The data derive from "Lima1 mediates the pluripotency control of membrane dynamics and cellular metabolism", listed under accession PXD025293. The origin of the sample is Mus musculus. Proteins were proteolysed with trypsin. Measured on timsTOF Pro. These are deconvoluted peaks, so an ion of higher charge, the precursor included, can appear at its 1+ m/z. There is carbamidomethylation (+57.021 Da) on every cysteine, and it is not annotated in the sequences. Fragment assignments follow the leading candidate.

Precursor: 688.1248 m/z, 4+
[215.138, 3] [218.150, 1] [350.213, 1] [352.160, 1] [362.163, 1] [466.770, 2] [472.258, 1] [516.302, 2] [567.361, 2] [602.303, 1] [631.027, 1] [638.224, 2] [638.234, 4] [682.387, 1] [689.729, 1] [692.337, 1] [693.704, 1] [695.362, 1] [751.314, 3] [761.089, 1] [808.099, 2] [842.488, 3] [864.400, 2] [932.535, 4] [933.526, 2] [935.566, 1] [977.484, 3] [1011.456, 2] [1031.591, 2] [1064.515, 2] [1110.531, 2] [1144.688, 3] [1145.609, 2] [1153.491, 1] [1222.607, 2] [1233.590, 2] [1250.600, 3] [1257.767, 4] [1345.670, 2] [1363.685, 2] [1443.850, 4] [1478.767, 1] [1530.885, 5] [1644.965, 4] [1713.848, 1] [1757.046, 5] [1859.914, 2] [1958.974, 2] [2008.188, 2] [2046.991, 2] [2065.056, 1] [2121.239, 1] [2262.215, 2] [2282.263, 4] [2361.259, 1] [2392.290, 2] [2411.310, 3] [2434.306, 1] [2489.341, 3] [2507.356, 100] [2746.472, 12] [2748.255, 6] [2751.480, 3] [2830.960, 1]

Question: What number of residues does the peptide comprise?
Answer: 23 amino acid residues.

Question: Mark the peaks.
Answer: y2 +AK at 218.15 | y5 +HVI at 567.36 | y6 +D at 682.39 | y8 +HL at 932.54 | y8^2 at 466.77 | y9 +V at 1031.59 | y9^2 at 516.30 | y10 +I at 1144.69 | y11 +L at 1257.77 | y12 +W at 1443.85 | y13 +S at 1530.89 | y15 +LL at 1757.05 | y16^2 +L at 935.57 | y18 +NH at 2121.24 | y19^3 +C at 761.09 | y21 +PE at 2507.36 | y20-H2O at 2392.29 | y21-H2O at 2489.34 | a2 at 215.14 | int(DHV) at 352.16 | int(PECNH) at 638.23 | int(PECNHL) at 751.31

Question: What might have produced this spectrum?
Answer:
1. ELPECNHLLLSWLIVHLDHVIAK	0.99

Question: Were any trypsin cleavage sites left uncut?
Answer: Missed cleavages: none.